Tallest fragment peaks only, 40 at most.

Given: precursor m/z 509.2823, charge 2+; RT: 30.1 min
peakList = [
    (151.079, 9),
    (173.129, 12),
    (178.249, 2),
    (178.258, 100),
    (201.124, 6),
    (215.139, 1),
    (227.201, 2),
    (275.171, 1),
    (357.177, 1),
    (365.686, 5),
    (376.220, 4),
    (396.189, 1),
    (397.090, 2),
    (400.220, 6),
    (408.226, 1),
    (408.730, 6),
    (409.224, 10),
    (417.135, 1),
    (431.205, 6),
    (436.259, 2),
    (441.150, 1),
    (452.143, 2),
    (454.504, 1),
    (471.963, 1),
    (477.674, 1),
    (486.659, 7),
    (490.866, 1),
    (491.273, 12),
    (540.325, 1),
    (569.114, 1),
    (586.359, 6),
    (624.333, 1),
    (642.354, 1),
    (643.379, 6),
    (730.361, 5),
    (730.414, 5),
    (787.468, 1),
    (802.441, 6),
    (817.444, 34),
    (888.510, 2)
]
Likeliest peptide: SLSSGPLTQK
Assignment confidence: almost certain
Mods: none
Formula: C43H76N12O16
Monoisotopic mass: 1016.5502 Da
Error: -0.2 ppm
Backbone bonds with an ion: 6 of 9
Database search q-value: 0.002
Protein match: Brain and acute leukemia cytoplasmic protein (BAALC, Q8WXS3)
Position in protein: 92-101
Measured neutral mass: 1016.550 Da
Residues the ladder does not order: S1-L2, P6-L7, Q9-K10
Matched peaks: a2 at 173.13 | b2 at 201.12 | y2 at 275.17 | b4-H2O at 357.18 | y3 at 376.22 | y8-H2O 2+ at 400.22 | y8 2+ at 409.22 | y5 at 586.36 | b7-H2O at 624.33 | b7 at 642.35 | y6 at 643.38 | y7 at 730.41 | y8 at 817.44

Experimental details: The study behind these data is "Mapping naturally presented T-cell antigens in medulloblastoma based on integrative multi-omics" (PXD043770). This one is from Homo sapiens. Experimental condition: material: brain tumor tissue; clinical group: medulloblastoma; extract: HLA class I immunoprecipitation (W6/32). The analysis was done without digesting the sample with a protease. How were the spectra acquired? On Orbitrap Fusion Lumos, using CID.